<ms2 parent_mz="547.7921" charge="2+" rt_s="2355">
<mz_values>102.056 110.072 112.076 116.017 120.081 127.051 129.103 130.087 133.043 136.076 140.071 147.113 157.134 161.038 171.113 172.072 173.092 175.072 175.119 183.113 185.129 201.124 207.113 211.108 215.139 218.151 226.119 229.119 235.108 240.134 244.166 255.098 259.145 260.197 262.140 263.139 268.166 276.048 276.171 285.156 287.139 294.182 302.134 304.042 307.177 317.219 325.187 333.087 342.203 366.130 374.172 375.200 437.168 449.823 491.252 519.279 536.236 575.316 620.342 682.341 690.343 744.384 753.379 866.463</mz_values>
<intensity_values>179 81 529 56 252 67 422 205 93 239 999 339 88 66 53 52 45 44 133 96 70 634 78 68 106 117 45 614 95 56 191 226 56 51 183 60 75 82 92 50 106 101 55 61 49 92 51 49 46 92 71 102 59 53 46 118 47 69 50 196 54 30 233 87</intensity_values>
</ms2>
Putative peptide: VEIAYSDVAK - 0.99
Modifications: none; Chemical formula: C49H79N11O17; Calculated mass: 1093.5655 Da; Intensity explained: 43%; Bond coverage: 7 of 9; Species: Equus caballus; Observed mass: 1093.570 Da
Assigned peaks: 102.056 immonium E | 129.103 y1-H2O | 130.087 y1-NH3 | 136.076 immonium Y | 147.113 y1 | 201.124 a2 | 211.108 b2-H2O | 218.151 y2 | 229.119 b2 | 302.134 SDV internal | 317.219 y3 | 342.203 b3 | 366.130 YSD internal | 437.168 AYSD internal | 519.279 y5 | 682.341 y6 | 753.379 y7 | 866.463 y8

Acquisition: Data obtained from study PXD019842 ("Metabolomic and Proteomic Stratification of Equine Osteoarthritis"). Species of origin: Equus caballus. Enzyme: trypsin. Tandem mass spectra were obtained on Q Exactive.